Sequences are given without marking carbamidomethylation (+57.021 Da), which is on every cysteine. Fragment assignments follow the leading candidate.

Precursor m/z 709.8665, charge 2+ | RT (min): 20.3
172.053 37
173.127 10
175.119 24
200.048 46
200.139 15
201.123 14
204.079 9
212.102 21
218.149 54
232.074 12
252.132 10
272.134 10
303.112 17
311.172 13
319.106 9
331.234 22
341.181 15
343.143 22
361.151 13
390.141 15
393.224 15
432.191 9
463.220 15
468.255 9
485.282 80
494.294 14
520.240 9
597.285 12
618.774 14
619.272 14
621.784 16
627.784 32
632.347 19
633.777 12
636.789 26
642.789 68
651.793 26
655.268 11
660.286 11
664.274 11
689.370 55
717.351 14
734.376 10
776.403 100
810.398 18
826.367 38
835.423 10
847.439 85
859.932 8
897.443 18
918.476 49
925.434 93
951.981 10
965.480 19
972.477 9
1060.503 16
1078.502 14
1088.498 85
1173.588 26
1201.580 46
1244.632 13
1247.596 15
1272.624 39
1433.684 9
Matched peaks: 218.149 y2+ +AK; 331.234 y3+ +L; 494.294 y4+ +Y; 965.480 y8+; 826.367 b7+; 925.434 b8+ +V; 463.220 b8++; 1088.498 b9+ +Y; 1201.580 b10+ +L; 1272.624 b11+ +A; 200.139 y2-H2O+; 201.123 y2-NH3+; 897.443 a8+; 1060.503 a9+; 1173.588 a10+
Interpretation: [Acetyl]-ASPREENVYLAK
Estimated probability: 99%
Other contenders: none
PTMs: acetylation on the N-terminus
Elemental formula: C62H99N17O21
Intensity explained: 32%
Observed mass: 1417.718 Da
Order taken from the database: A1-R4, E5-N7

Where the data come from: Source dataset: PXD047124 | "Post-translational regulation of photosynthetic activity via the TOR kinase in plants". The sample material stems from Nicotiana benthamiana. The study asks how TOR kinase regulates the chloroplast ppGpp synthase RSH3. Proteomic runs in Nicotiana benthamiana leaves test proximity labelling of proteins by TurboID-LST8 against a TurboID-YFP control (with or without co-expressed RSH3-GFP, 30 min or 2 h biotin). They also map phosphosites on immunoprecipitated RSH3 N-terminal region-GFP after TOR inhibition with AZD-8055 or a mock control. Recorded for this sample: material: leaf. Proteins were subjected to digestion with trypsin. How were the spectra acquired? On Q Exactive, using HCD.